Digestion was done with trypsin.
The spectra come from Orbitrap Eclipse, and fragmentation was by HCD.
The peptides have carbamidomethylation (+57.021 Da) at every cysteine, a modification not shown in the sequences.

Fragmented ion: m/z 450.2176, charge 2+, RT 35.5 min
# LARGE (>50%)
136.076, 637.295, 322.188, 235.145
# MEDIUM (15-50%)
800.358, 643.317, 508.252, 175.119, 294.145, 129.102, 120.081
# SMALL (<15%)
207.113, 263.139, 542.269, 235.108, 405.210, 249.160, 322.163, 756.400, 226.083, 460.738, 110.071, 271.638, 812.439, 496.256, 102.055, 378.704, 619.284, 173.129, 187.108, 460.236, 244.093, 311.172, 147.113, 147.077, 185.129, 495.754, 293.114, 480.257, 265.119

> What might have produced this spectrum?
VYEADFR (0.99)

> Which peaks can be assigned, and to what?
136.08 -> Imm-Y; 637.30 -> y5; 322.19 -> y2; 235.15 -> a2; 800.36 -> y6; 508.25 -> y4; 175.12 -> y1; 120.08 -> Imm-F; 263.14 -> b2; 102.06 -> Imm-E; 619.28 -> y5-H2O; 293.11 -> int YE; 265.12 -> int YE-CO
Further peaks fit a co-eluting peptide: ENIAYLTHTER, charge 3, m/z 449.56; its peaks: 244.09 -> b2; 405.21 -> y3; 542.27 -> y4; 643.32 -> y5; 756.40 -> y6